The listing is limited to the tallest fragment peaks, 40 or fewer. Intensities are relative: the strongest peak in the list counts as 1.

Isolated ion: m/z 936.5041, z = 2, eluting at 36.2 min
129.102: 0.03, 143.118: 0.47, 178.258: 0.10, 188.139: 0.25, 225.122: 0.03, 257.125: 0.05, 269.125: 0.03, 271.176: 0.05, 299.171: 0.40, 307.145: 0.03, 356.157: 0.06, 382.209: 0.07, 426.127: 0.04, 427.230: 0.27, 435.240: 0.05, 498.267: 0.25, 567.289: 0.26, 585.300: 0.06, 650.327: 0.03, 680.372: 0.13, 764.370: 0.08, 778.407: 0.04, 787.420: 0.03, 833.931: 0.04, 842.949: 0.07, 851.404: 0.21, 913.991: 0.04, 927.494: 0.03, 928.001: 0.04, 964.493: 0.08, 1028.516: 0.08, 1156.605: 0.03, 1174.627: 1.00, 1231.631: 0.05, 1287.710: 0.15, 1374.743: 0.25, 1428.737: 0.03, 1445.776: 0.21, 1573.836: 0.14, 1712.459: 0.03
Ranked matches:
  [+57.0215]-LQQASLPLLSNTNC[+57.0215]KK [65%]
Precursor neutral mass: 1870.994 Da
Peak identities:
| m/z | ion |
|---|---|
| 129.102 | y(1)-H2O |
| 143.118 | a(1) |
| 257.125 | int. QQ |
| 271.176 | a(2) |
| 299.171 | b(2) |
| 427.230 | b(3) |
| 435.240 | y(3) |
| 498.267 | b(4) |
| 567.289 | b(5)-H2O |
| 585.300 | b(5) |
| 650.327 | y(5) |
| 680.372 | b(6)-H2O |
| 764.370 | y(6) |
| 778.407 | b(7)-NH3 |
| 787.420 | y(14)++ |
| 851.404 | y(7) |
| 927.494 | parent-H2O++ |
| 928.001 | parent-H2O++ M+1 |
| 964.493 | y(8) |
| 1156.605 | y(10)-H2O |
| 1174.627 | y(10) |
| 1287.710 | y(11) |
| 1374.743 | y(12) |
| 1445.776 | y(13) |
| 1573.836 | y(14) |

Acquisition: Conditions of this sample: material: chymotrypsinogen protein. Protease for the digest: trypsin. The spectra were recorded with HCD fragmentation.